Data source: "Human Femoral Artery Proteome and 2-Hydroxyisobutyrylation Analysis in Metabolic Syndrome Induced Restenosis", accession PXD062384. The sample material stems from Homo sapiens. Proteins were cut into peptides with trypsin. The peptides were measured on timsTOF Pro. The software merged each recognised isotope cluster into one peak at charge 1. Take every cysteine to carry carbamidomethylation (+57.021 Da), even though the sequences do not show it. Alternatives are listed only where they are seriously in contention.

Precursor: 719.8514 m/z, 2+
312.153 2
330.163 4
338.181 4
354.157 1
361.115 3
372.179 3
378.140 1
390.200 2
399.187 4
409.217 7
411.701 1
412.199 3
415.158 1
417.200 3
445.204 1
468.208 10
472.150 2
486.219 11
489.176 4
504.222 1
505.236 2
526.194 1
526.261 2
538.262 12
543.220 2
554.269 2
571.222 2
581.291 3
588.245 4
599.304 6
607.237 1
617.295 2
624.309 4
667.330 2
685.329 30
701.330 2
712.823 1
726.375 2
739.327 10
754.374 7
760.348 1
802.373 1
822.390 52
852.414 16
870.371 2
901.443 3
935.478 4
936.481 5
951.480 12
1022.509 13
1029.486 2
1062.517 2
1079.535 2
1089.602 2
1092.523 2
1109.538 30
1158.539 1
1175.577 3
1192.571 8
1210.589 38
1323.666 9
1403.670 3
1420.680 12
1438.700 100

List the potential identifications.
DITSSIHFEAYR [near certain, 99%]

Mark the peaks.
b3-H2O 312.153
b3 330.163
y2 338.181
b4-H2O 399.187
y3 409.217
y6^2 411.701
b4 417.200
b5-H2O 486.219
b5 504.222
y4 538.262
b6-H2O 599.304
y5-H2O 667.330
y5 685.329
a7 726.375
b7 754.374
y6 822.390
b8 901.443
y7 935.478
y8 1022.509
y9-NH3 1092.523
y9 1109.538
y10-H2O 1192.571
y10 1210.589
y11 1323.666
prec 1438.700

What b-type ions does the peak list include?
b3, b4, b5, b7 and b8.

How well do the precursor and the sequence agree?
Compared with the calculated m/z (719.8517), the error amounts to -0.4 ppm.